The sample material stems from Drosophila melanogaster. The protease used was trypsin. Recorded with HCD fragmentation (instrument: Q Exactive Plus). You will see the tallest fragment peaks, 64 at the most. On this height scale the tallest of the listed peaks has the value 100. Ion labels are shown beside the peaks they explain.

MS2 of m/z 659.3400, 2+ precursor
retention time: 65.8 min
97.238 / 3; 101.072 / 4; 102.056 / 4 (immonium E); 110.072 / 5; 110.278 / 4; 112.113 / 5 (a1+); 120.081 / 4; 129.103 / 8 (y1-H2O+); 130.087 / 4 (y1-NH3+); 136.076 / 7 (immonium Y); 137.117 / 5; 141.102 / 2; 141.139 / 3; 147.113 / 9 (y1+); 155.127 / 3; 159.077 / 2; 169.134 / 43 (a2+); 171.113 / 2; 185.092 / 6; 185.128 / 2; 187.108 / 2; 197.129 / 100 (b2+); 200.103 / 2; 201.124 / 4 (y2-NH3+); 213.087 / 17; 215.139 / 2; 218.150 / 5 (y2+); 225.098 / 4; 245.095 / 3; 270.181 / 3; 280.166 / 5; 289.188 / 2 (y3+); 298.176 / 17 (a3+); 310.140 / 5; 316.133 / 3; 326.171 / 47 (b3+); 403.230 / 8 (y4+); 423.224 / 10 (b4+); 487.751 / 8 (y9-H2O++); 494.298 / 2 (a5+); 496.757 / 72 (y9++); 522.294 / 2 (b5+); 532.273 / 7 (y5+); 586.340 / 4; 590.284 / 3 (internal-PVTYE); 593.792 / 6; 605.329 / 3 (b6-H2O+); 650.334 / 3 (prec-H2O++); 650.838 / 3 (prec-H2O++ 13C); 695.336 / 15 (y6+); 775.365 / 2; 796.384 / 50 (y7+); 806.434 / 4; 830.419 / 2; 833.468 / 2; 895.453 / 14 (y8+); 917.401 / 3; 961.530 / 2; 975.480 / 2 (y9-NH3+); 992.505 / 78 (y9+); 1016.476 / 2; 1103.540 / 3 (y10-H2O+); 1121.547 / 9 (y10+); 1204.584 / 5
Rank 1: [Delta:H(2)C(2)]-IGEPVTYENAAK (prob. 70%); something else (prob. 30%)
Precursor neutral mass: 1316.665 Da